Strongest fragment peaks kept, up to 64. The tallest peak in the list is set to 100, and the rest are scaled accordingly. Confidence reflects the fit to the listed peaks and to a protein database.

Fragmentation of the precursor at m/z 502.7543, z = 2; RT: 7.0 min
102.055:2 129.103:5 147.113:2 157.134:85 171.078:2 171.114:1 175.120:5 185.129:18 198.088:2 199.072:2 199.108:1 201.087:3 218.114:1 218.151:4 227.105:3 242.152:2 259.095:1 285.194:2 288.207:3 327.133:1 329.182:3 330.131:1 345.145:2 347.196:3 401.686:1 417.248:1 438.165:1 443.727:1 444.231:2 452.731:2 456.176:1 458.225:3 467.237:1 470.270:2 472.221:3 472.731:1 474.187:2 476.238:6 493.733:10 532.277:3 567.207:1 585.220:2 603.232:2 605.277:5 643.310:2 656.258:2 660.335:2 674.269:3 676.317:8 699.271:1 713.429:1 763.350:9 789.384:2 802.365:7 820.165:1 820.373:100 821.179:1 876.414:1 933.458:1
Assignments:
147.113 → y1
218.151 → y2
347.196 → y3
476.238 → y4
605.277 → y5
676.317 → y6
763.350 → y7
820.373 → y8
933.458 → y9
467.237 → y9(2+)
185.129 → b2
242.152 → b3
329.182 → b4
129.103 → y1-18
458.225 → y4-18
802.365 → y8-18
401.686 → y8-18(2+)
157.134 → a2
171.114 → int(IG)
201.087 → int(AE)
259.095 → int(EE)
330.131 → int(AEE)
102.055 → E immonium
Proposed sequence: AIGSAEEEAK
Estimated confidence: 99%
PTMs: none
Monoisotopic mass: 1003.4822 Da
Error: +11.8 ppm
Explained intensity: 78%
Bonds covered: 9 of 9
Source protein: Ribonuclease Y (rny, A0A8S0WH74)
Protein positions: 35-44
Probable second peptide in the scan: QSEQDEIR/2 at m/z 502.74, with y1 175.120, y2 288.207, b3 345.145, y3 417.248, y4 532.277, y5 660.335, y6 789.384, y7 876.414

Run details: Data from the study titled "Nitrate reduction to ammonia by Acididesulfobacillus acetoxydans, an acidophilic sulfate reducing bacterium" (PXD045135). Sample: Acididesulfobacillus acetoxydans. Proteolytic enzyme: trypsin. For these measurements the instrument was Orbitrap Exploris 480 and fragmentation was done by HCD.